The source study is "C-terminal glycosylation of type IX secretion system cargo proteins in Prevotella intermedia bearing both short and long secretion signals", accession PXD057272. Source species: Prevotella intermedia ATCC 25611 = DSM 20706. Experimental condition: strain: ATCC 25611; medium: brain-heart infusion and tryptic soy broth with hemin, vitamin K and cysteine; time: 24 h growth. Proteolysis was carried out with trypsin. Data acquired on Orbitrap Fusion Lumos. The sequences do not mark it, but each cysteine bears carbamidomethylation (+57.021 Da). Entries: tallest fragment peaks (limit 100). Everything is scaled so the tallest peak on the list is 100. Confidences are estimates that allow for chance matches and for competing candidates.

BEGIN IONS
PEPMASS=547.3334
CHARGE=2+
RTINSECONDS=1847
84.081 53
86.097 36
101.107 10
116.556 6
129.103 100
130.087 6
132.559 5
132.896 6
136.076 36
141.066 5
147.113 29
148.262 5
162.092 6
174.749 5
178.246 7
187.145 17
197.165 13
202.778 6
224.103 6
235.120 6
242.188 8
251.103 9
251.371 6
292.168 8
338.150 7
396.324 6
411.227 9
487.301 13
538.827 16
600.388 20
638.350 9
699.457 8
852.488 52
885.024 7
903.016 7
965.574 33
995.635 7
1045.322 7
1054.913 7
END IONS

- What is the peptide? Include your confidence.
  KLTLNITYK (very high)

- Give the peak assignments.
  129.103 → y1-18
84.081 → immonium K-17
852.488 → y7
136.076 → immonium Y
86.097 → immonium L/I
965.574 → y8
147.113 → y1
538.827 → parent-17^2
101.107 → a1
411.227 → y3
638.350 → y5
242.188 → b2
292.168 → y2-18
130.087 → y1-17

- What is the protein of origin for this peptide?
  Halomucin (CTI18_09960, A0A2G8I6Z4), residues 229 to 237; number of other genes with the same peptide: 1.

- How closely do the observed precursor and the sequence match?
  Theoretical m/z 547.3344; mass error -1.9 ppm.

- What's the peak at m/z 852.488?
  m/z 852.488 is labelled y7, which refers to the last 7 residues (TLNITYK), charge 1+.

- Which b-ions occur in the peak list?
  b2.